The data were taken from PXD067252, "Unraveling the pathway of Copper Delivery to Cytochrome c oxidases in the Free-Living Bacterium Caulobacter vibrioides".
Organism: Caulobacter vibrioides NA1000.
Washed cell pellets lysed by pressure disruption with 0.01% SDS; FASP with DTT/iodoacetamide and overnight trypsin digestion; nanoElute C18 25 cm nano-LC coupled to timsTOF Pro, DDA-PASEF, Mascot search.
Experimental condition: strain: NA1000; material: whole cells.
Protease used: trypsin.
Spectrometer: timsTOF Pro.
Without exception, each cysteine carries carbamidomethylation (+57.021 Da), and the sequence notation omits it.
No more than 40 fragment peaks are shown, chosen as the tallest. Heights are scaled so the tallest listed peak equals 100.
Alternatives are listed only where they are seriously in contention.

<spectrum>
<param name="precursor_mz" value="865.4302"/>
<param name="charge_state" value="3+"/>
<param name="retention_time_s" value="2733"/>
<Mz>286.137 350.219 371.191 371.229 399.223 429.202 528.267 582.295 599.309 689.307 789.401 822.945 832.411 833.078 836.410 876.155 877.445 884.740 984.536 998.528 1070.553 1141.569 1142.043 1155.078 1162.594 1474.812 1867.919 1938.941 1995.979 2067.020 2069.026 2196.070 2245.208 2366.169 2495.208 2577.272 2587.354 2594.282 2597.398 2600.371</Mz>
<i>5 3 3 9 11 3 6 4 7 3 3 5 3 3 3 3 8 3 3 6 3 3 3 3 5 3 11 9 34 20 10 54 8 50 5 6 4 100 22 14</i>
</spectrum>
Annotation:
1162.594 → y10
1474.812 → y13 +LAK
1867.919 → y16 +DDY
1938.941 → y17 +A
1995.979 → y18 +G
2067.020 → y19 +A
2196.070 → y20 +E
1155.078 → y21^2 +I
2366.169 → y22 +G
2495.208 → y23 +E
832.411 → y23^3
286.137 → b3 +VEG
399.223 → b4 +I
528.267 → b5 +E
599.309 → b6 +A
371.229 → a4
2594.282 → precursor
371.191 → int GIEA
Peptide matches:
- VEGIEAGADDYLAKPFEMGELLAR (prob. 0.90)
Modifications: none
Intensity explained: 74%
Bonds covered: 10 of 23
Protein: Two-component response regulator (CCNA_01362, A0A0H3C740)
Protein positions: 89-112
Protein's organism: Caulobacter vibrioides
Stretches of unproven order: D9-Y11, L12-K14, P15-R24